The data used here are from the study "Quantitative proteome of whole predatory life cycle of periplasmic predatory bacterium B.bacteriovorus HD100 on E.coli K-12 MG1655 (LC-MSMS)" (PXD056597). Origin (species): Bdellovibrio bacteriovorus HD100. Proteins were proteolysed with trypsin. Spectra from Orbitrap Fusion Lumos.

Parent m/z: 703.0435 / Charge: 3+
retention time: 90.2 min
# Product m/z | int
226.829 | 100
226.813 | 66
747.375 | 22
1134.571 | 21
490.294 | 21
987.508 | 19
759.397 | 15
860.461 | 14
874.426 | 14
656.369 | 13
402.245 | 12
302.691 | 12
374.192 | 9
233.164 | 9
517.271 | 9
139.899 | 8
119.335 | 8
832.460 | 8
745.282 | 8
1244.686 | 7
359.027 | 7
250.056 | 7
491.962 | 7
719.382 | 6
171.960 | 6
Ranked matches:
1. [TMTpro]-NAPC[Carbamidomethyl]LIFIDEIDAVGR | 0.99
PTMs: a TMTpro tag on the N-terminus and carbamidomethylation on C4
Molecular formula: C87[13C]7H152N22[15N]2O28S
Organism: Bdellovibrio bacteriovorus
Observed mass: 2106.109 Da
Residues whose order the peaks leave open: N1-A2, P3-C4, E10-I11, A13-R16
What each peak is: 402.245 -> y4; 490.294 -> b2; 517.271 -> y5; 719.382 -> a4; 747.375 -> b4; 759.397 -> y7; 832.460 -> a5; 860.461 -> b5; 874.426 -> y8; 987.508 -> y9; 1134.571 -> y10